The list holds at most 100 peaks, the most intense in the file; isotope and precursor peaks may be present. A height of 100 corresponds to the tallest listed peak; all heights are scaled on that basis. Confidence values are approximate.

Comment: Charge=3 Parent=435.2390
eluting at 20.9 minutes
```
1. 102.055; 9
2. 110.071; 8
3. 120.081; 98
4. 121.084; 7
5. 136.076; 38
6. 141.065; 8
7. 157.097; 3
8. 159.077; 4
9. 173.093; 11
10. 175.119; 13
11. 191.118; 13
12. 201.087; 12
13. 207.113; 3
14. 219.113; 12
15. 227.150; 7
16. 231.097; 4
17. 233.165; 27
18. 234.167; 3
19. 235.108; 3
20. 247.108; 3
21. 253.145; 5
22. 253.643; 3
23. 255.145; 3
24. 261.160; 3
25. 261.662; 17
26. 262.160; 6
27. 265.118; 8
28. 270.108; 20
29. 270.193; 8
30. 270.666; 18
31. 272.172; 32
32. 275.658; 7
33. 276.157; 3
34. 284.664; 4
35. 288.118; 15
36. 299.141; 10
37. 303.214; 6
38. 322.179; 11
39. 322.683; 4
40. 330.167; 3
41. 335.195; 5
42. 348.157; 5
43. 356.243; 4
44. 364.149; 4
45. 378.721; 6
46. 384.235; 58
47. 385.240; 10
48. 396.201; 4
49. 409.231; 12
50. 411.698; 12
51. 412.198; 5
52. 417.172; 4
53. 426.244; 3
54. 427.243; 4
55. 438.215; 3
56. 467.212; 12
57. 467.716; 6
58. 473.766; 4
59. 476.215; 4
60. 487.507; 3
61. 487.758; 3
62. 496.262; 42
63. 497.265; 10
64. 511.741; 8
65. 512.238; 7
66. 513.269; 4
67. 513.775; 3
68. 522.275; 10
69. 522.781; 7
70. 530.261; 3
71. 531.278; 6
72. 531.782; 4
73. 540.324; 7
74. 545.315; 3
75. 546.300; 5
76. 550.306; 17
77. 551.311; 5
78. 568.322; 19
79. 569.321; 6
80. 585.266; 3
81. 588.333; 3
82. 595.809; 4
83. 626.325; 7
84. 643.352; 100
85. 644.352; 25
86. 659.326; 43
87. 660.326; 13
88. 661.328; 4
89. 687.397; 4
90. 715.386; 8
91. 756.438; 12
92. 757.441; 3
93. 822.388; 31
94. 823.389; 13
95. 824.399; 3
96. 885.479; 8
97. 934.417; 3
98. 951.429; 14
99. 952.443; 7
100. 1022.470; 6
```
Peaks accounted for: y1 = 175.119; y2 = 303.214; y4 = 546.300; y5 = 643.352; y5 2+ = 322.179; y6 = 756.438; y6 2+ = 378.721; y7 = 885.479; y9 2+ = 522.275; y10 2+ = 595.809; b2 = 261.160; y5-NH3 = 626.325; y9-H2O 2+ = 513.269; b5-H2O = 530.261; a2 = 233.165; GTE-H2O internal = 270.108; GTE internal = 288.118; imm(E) = 102.055; imm(F) = 120.081; imm(F) isotope = 121.084; a2 isotope = 234.167; y5 2+ isotope = 322.683; y9-H2O 2+ isotope = 513.775; y9 2+ isotope = 522.781; y5 isotope = 644.352; y6 isotope = 757.441
Candidate: LFGTEIPNEKR
Probability correct: 0.99
Formula: C58H94N16O18
Theoretical neutral mass: 1302.6932 Da
Precursor mass error: +1.5 ppm
Intensity explained: 37%
Backbone bonds with an ion: 8 of 10
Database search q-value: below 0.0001
Protein's organism: Akkermansia muciniphila
Precursor neutral mass: 1302.695 Da
Likely also present: LRNPSFAEYYSHPR, charge 4, m/z 434.97; its peaks: b2 = 270.193; y2 = 272.172; b3 = 384.235; y3 = 409.231; y4 = 496.262; b5 = 568.322; y5 = 659.326; b6 = 715.386; y6 = 822.388; y7 = 951.429; y8 = 1022.470

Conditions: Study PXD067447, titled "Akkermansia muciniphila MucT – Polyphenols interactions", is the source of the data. The sample comes from Akkermansia muciniphila ATCC BAA-835. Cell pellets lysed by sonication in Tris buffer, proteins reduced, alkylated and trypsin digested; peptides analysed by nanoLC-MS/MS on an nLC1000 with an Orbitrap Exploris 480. The sample: strain: MucT (ATCC BAA-835); material: cells; medium: basal medium; treatment: vehicle control; time: 21 h. The digesting enzyme was trypsin. Acquisition details: instrument Orbitrap Exploris 480, fragmentation HCD.